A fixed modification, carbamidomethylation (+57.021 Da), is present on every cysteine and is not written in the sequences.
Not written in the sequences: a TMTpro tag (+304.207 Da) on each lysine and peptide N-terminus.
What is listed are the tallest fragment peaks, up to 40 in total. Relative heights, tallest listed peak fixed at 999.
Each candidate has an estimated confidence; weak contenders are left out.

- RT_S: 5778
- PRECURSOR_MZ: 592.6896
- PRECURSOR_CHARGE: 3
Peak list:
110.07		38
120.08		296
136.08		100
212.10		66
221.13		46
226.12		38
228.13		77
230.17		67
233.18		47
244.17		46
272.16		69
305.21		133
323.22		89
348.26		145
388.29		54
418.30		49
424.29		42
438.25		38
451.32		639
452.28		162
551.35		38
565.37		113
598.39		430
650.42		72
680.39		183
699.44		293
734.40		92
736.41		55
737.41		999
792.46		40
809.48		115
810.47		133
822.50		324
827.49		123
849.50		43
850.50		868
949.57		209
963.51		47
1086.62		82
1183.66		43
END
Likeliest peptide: FLDGLVQTFK
Posterior probability: 99%
Other possibilities: -
Modifications: only the fixed ones | Precursor error: -0.5 ppm | Organism: Rattus norvegicus | Neutral mass: 1775.047 Da | Order not fixed by the main ion series: none
Peak assignments: b4 (737.41), b5 (850.50), y1 (451.32), y2 (598.39), a5 (822.50), immonium F (120.08), y3 (699.44), b6 (949.57), b3 (680.39), b1 (452.28), y4-NH3 (810.47), cleaved tag (305.21), y4 (827.49), y4-H2O (809.48), b2 (565.37), VQ internal (228.13), a1 (424.29)

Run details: The sample was taken from Rattus norvegicus. Peptides were generated by digestion with trypsin. Acquired on Q Exactive HF.